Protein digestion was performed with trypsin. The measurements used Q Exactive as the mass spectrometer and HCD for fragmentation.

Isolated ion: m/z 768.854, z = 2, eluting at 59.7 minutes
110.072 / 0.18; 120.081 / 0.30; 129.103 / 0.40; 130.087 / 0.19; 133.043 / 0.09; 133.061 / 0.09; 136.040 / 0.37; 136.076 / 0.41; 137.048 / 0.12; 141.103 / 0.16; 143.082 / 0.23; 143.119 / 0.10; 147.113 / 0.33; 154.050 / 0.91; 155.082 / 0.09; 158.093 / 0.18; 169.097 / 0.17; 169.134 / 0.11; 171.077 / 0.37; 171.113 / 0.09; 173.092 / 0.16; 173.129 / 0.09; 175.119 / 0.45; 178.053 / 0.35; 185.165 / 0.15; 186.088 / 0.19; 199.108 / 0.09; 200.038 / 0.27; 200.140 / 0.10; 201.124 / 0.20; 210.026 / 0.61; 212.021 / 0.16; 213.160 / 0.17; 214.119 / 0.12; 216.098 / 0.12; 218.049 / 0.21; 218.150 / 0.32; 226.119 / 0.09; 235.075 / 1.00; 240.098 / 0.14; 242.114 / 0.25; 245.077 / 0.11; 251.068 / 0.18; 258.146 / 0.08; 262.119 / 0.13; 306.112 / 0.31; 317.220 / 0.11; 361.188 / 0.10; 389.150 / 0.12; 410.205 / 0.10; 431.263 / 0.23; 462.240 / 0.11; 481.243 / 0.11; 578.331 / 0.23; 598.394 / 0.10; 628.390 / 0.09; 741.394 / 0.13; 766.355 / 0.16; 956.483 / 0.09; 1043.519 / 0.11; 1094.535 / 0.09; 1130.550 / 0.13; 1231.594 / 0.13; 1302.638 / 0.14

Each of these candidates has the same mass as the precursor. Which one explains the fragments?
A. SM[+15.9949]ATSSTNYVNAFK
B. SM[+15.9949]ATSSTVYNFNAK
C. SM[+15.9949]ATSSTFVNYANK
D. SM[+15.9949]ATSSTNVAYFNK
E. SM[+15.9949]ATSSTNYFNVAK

Candidate E, SM[+15.9949]ATSSTNYFNVAK.

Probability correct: 99%
Peak identities:
y1: 147.113
y2: 218.150
y3: 317.220
y4: 431.263
y5: 578.331
y6: 741.394
y8: 956.483
y9: 1043.519
y10: 1130.550
y11: 1231.594
y12: 1302.638
b2: 235.075
b3: 306.112
y1-H2O: 129.103
y1-NH3: 130.087
y2-H2O: 200.140
y2-NH3: 201.124
b2-CH4SO: 171.077
b3-CH4SO: 242.114
b4-H2O: 389.150
int. FNV: 361.188
immonium F: 120.081
immonium Y: 136.076